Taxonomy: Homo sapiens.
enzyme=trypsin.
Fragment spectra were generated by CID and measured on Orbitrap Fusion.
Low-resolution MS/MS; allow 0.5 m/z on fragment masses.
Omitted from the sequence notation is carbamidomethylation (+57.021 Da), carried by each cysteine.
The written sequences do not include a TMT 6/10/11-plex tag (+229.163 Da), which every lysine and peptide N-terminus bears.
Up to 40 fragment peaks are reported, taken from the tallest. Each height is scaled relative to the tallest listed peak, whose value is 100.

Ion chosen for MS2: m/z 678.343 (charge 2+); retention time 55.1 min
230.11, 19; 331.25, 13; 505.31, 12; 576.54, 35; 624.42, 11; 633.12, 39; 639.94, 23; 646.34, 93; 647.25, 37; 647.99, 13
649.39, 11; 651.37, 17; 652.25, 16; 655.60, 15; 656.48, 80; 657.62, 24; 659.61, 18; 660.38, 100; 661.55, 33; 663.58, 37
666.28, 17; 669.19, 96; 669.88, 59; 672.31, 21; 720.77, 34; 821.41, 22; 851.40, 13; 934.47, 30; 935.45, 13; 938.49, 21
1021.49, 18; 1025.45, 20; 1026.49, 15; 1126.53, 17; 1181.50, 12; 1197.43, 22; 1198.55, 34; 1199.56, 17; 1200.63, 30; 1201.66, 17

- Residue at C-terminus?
  Arginine (R)

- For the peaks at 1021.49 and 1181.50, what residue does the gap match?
  Between the peaks lies a gap of 160.01, matching cysteine (C) with carbamidomethylation, for which the residue mass is 160.03.

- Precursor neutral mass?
  Taking the proton mass 1.00728 off the m/z and then multiplying by 2 gives 1354.671 Da.

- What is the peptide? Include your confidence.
  1) TSSATSGLSCR, probability 99%

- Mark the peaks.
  [(331.25, "b1"), (505.31, "b3"), (649.39, "a5"), (669.19, "precursor-H2O++"), (821.41, "b7"), (851.40, "y8"), (934.47, "b8"), (935.45, "b8 isotope"), (938.49, "y9"), (1021.49, "b9"), (1025.45, "y10"), (1026.49, "y10 isotope"), (1181.50, "b10")]

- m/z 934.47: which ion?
  The signal at m/z 934.47 corresponds to b8, namely the first 8 residues (TSSATSGL), charge 1+.

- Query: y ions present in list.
  y8, y9 and y10.

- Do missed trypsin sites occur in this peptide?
  Zero missed sites.

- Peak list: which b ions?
  b1, b3, b7, b8, b9 and b10.